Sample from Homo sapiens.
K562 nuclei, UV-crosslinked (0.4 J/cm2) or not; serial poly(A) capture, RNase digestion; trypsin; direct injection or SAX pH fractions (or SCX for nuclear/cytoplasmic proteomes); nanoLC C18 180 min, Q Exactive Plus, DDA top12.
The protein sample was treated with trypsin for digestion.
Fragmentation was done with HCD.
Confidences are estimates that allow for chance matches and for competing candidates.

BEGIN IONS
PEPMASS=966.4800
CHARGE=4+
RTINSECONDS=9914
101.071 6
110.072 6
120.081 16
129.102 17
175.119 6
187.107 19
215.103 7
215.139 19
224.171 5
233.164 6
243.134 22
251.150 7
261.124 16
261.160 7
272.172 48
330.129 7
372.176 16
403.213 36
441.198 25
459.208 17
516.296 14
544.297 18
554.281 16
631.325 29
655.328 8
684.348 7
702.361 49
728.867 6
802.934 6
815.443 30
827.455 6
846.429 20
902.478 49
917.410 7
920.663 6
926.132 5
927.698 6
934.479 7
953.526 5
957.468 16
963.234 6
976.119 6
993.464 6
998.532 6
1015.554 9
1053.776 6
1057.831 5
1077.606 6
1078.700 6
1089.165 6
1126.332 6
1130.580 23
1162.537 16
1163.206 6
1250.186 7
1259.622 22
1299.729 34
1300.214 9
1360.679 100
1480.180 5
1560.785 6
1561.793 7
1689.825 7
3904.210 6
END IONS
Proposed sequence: DVDFEGTDEPIFGKKPRIEESITEDLSLADLMPR
Match confidence: 90%
Not ruled out: none in contention
Modified residues: none; Elemental formula: C169H268N42O59S; Calculated mass: 3861.8983 Da; Precursor mass error: -1.9 ppm; Backbone bonds with an ion: 16 of 33; From protein: Exosome RNA helicase MTR4 (MTREX, P42285); Position in protein: 65-98; Organism: Homo sapiens; Observed mass: 3861.891 Da; Residues the ladder does not order: D1-V2, F4-E19, S21-I22
Explained peaks: Imm-F at 120.081, y1 at 175.119, a2 at 187.107, b2 at 215.103, IT internal at 215.139, IF-CO internal at 233.164, IE internal at 243.134, IF internal at 261.160, y2 at 272.172, b3 at 330.129, IEE internal at 372.176, y3 at 403.213, IEES internal at 459.208, y4 at 516.296, y5 at 631.325, y6-H2O at 684.348, y6 at 702.361, y13-NH3²⁺ at 728.867, y7 at 815.443, y8 at 902.478, b17-H2O²⁺ at 957.468, y9-NH3 at 998.532, y9 at 1015.554, y10 at 1130.580, y11 at 1259.622, y12 at 1360.679, y14 at 1560.785, y14 isotope at 1561.793, y15 at 1689.825